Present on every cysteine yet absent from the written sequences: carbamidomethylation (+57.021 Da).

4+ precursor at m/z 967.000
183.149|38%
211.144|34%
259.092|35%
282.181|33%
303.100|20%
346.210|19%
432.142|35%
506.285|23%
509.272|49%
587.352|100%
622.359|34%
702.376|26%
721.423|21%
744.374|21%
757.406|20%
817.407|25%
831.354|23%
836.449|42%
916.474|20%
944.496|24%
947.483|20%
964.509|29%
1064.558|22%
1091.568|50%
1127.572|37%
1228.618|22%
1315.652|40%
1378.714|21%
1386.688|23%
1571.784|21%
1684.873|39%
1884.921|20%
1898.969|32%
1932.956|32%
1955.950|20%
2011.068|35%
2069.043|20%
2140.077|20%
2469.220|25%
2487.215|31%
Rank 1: VPADTFTALKNPNAMLVNLEEPLASTYQDVLYQAK (confidence 0.90)
Intensity explained: 40%
Bonds covered: 14 of 34
Stretches of unproven order: V1-L9, K10-M15, V17-L19, E20-L23, Q33-K35
Ions assigned: 282.181 PLA internal; 346.210 y3; 509.272 y4; 622.359 y5; 721.423 y6; 836.449 y7; 916.474 b9; 947.483 y8-NH3; 964.509 y8; 1127.572 y9; 1228.618 y10; 1315.652 y11; 1386.688 y12; 1571.784 b15; 1684.873 b16; 2011.068 b19

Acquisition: Species of origin: Cricetulus griseus. Sample conditions: strain: CHO cells; material: cells; extract: membrane fraction. Proteolytic enzyme: trypsin. Instrument: Q Exactive HF. Peaks come from MaxQuant's processed lists, in which most multiply charged fragments are given as 1+.